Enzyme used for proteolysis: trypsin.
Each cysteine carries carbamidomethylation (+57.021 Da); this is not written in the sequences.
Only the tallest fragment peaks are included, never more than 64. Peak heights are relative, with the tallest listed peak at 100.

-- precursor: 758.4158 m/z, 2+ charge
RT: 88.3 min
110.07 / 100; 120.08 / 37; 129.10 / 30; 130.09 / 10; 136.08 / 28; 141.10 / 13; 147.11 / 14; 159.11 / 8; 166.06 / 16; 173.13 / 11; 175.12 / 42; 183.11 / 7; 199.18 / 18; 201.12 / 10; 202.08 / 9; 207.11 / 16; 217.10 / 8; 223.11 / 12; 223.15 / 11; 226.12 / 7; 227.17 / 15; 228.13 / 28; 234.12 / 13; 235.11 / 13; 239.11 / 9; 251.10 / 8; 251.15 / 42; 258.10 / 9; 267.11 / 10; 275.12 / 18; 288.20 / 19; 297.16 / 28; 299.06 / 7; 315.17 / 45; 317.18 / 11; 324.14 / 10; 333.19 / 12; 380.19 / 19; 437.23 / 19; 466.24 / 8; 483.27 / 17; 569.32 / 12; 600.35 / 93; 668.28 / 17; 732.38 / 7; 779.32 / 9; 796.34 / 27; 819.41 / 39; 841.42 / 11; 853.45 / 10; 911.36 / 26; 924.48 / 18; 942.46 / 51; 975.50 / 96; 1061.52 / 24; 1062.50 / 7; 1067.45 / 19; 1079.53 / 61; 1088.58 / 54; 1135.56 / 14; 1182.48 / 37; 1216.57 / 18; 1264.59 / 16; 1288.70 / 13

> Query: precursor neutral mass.
1514.817 Da; that is (m/z − 1.00728) times 2.

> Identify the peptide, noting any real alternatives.
1. INSLLGVSYHVTGR	confident

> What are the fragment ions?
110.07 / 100 imm. H; 120.08 / 37 ?; 129.10 / 30 ?; 130.09 / 10 ?; 136.08 / 28 imm. Y; 141.10 / 13 ?; 147.11 / 14 ?; 159.11 / 8 ?; 166.06 / 16 ?; 173.13 / 11 ?; 175.12 / 42 y_1+; 183.11 / 7 ?; 199.18 / 18 ?; 201.12 / 10 ?; 202.08 / 9 ?; 207.11 / 16 ?; 217.10 / 8 ?; 223.11 / 12 ?; 223.15 / 11 ?; 226.12 / 7 ?; 227.17 / 15 ?; 228.13 / 28 b_2+; 234.12 / 13 ?; 235.11 / 13 ?; 239.11 / 9 ?; 251.10 / 8 ?; 251.15 / 42 ?; 258.10 / 9 ?; 267.11 / 10 ?; 275.12 / 18 ?; 288.20 / 19 ?; 297.16 / 28 b_3-H2O+; 299.06 / 7 ?; 315.17 / 45 b_3+; 317.18 / 11 ?; 324.14 / 10 ?; 333.19 / 12 y_3+; 380.19 / 19 ?; 437.23 / 19 ?; 466.24 / 8 ?; 483.27 / 17 ?; 569.32 / 12 y_5+; 600.35 / 93 ?; 668.28 / 17 ?; 732.38 / 7 y_6+; 779.32 / 9 ?; 796.34 / 27 ?; 819.41 / 39 y_7+; 841.42 / 11 ?; 853.45 / 10 ?; 911.36 / 26 ?; 924.48 / 18 ?; 942.46 / 51 ?; 975.50 / 96 y_9+; 1061.52 / 24 ?; 1062.50 / 7 ?; 1067.45 / 19 ?; 1079.53 / 61 ?; 1088.58 / 54 y_10+; 1135.56 / 14 ?; 1182.48 / 37 ?; 1216.57 / 18 ?; 1264.59 / 16 ?; 1288.70 / 13 y_12+
Likely co-fragmented peptide: LHEFCLDPSLQR, 2+, precursor 757.88. Ions: 251.15 = b_2+, 380.19 = b_3+, 600.35 = y_5+, 1135.56 = y_9+, 1264.59 = y_10+